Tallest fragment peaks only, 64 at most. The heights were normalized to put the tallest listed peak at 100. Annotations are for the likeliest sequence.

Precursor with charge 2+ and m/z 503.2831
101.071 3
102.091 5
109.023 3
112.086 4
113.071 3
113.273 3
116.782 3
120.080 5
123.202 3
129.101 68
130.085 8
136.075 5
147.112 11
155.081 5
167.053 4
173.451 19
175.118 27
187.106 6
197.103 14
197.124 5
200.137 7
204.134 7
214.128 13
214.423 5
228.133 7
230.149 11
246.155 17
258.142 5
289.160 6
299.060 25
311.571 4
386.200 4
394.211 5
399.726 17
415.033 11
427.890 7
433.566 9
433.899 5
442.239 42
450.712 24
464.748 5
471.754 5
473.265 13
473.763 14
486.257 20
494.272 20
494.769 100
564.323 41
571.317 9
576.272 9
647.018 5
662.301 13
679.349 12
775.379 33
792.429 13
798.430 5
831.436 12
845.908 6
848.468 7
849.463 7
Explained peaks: immonium R-NH3 at 112.086, immonium F at 120.080, y1 at 175.118, b2-NH3 at 197.103, b2 at 214.128, y2 at 289.160, b4 at 442.239, prec-H2O++ at 494.272, prec-NH3++ at 494.769, y4 at 564.323, y5 at 679.349, y6 at 792.429, b7 at 831.436
Call: GRIDKFNR
Conf.: 98%
Mods: none; Calculated monoisotopic mass: 1004.5516 Da; Precursor mass error: +0.1 ppm; Share of listed intensity explained: 39%; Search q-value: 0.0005

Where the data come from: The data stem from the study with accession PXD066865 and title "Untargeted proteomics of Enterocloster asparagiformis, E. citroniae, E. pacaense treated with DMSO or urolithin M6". Conditions of this sample: material: cell lysate; treatment: vehicle (DMSO); time: 4 h. Digestion: trypsin. MS used: Orbitrap Fusion.